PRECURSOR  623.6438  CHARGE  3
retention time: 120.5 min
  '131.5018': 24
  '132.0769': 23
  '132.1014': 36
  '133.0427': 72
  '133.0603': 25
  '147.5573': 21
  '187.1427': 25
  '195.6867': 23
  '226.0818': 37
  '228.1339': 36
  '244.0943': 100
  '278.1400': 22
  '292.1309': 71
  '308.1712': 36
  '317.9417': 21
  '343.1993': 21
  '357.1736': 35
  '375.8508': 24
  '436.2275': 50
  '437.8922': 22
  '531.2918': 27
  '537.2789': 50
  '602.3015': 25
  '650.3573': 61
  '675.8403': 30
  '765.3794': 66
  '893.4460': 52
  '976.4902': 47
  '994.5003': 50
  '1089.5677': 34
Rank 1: GLHQTLDQTLNELNC(+57.02)I, probability 99%
Mods: carbamidomethylation on C15
Chemical formula: C78H129N23O28S
Theoretical neutral mass: 1867.9098 Da
Bonds covered: 10 of 15
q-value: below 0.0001
Protein match: Tropomyosin alpha-4 chain (TPM4, P67936)
Residues: 233-248
Organism: Homo sapiens
Peptide ends: one end was not made by the enzyme
Order not shown by the fragments: G1-H3, L10-E12, L13-N14
Fragment ions: 132.10 = y1, 133.04 = imm(C(cam)), 228.13 = int. LN, 244.09 = int. DQ, 292.13 = y2, 308.17 = b3, 343.20 = int. QTL, 357.17 = int. LDQ, 436.23 = b4, 537.28 = b5, 602.30 = b11-H2O++, 650.36 = b6, 675.84 = b12++, 765.38 = b7, 893.45 = b8, 976.49 = y8, 994.50 = b9, 1089.57 = b10-H2O

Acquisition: The sample was taken from Homo sapiens. The study compares the secreted proteome of human bone marrow mesenchymal stromal cells with that of leukocyte- and platelet-rich fibrin, an established growth-factor therapy, in the context of wound healing and regeneration. Conditioned media from three donors per group were analysed by label-free quantitative proteomics, with an additional pooled sample per group. Conditioned media (48 h supplement-free culture or L-PRF), 3 kDa ultrafiltration, BCA assay, 10 µg protein trypsin digested; 0.5 µg peptides on Ultimate 3000 nano-LC with Orbitrap Exploris 480, label-free quantitation. Experimental condition: material: L-PRF conditioned medium; extract: conditioned medium, 3 kDa ultrafiltration. Proteins were proteolysed with trypsin. Fragmentation = HCD.